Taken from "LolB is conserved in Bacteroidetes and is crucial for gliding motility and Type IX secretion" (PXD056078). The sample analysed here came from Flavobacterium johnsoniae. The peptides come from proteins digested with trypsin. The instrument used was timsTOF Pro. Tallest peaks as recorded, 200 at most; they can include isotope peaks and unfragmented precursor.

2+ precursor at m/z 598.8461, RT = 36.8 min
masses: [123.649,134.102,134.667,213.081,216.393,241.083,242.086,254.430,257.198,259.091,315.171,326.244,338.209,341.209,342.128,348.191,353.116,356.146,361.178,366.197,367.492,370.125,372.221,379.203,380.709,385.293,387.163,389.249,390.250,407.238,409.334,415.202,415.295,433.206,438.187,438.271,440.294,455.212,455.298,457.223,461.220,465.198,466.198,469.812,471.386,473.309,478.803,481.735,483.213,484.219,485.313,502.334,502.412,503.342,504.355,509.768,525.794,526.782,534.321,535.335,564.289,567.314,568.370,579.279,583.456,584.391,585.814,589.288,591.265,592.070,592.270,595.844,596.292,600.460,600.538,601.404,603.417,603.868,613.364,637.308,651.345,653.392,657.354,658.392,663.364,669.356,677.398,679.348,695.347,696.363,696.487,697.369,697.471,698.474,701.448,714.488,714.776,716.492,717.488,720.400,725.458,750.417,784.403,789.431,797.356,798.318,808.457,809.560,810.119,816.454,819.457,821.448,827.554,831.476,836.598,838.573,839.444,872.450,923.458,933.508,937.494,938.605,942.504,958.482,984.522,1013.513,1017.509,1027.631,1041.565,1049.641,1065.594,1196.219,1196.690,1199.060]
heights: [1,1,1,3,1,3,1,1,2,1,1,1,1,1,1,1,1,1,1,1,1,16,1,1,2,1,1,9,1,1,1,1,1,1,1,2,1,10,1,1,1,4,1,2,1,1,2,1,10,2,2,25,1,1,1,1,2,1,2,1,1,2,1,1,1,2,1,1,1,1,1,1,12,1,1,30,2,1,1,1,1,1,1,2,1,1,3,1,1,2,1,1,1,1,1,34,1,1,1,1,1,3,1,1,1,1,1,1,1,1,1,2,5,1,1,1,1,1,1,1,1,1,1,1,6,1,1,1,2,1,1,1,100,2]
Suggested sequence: (-17.03)-QEELLVLNKK - 0.99
Modified residues: cyclisation to pyroglutamate on the N-terminus
Calculated mass: 1195.6812 Da
Organism: Flavobacterium johnsoniae
Precursor neutral mass: 1195.678 Da
What each peak is:
  241.083 b2
  242.086 b2 isotope
  257.198 y2-H2O
  259.091 internal-EE
  326.244 internal-LLV
  342.128 a3
  370.125 b3
  372.221 y3-NH3
  389.249 y3
  390.250 y3 isotope
  455.212 a4
  455.298 internal-VLNK
  465.198 b4-H2O
  466.198 b4-H2O isotope
  483.213 b4
  484.219 b4 isotope
  485.313 y4-NH3
  502.334 y4
  503.342 y4 isotope
  525.794 b9(2+)
  534.321 y9-H2O(2+)
  596.292 b5
  601.404 y5
  714.488 y6
  938.605 y8-H2O
  1196.690 parent